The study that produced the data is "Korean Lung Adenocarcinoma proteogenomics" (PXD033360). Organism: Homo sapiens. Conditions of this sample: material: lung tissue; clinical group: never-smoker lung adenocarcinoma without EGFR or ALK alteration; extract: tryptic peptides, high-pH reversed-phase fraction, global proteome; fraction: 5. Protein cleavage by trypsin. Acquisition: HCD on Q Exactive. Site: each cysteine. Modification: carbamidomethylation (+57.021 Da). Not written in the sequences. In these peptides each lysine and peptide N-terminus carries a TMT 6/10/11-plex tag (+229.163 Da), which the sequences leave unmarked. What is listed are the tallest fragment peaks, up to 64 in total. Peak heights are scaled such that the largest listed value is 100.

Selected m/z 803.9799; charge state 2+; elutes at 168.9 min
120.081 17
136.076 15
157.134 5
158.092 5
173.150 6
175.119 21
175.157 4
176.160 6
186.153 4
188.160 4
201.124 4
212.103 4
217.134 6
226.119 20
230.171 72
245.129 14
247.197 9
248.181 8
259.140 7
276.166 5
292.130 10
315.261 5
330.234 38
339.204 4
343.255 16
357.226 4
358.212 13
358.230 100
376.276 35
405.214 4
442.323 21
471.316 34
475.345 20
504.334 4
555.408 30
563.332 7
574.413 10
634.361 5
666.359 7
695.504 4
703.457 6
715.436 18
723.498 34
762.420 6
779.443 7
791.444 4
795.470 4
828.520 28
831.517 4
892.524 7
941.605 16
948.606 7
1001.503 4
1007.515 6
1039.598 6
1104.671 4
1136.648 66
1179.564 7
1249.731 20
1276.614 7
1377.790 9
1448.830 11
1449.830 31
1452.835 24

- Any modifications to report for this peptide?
  None.

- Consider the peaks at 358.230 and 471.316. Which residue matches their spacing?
  Observed 113.086, residue mass 113.084, matched to leucine or isoleucine (L/I).

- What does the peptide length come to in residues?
  A total of 11 residues.

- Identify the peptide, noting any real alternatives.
  QLPFLLYQVTR, 99%

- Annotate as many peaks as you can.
  - imm F, 120.081
- imm Y, 136.076
- y1-NH3, 158.092
- y1, 175.119
- int VT, 201.124
- int PF-CO, 217.134
- cleaved tag, 230.171
- int PF, 245.129
- y2-NH3, 259.140
- y2, 276.166
- int YQ, 292.130
- a1, 330.234
- y3-H2O, 357.226
- y3-NH3, 358.212
- b1, 358.230
- int LYQ, 405.214
- b2, 471.316
- int PFLLY, 634.361
- y5, 666.359
- b4, 715.436
- y6-NH3, 762.420
- y6, 779.443
- p-NH3++, 795.470
- b5, 828.520
- y7, 892.524
- b6, 941.605
- y8, 1039.598
- b7, 1104.671
- y9, 1136.648
- y10, 1249.731
Likely co-fragmented peptide: LVLPAPQISDAELQEVVK (3+), giving y1 376.276, b2 442.323, y2 475.345, b3 555.408, y3 574.413, y4 703.457, b5 723.498, y5 831.517, b7 948.606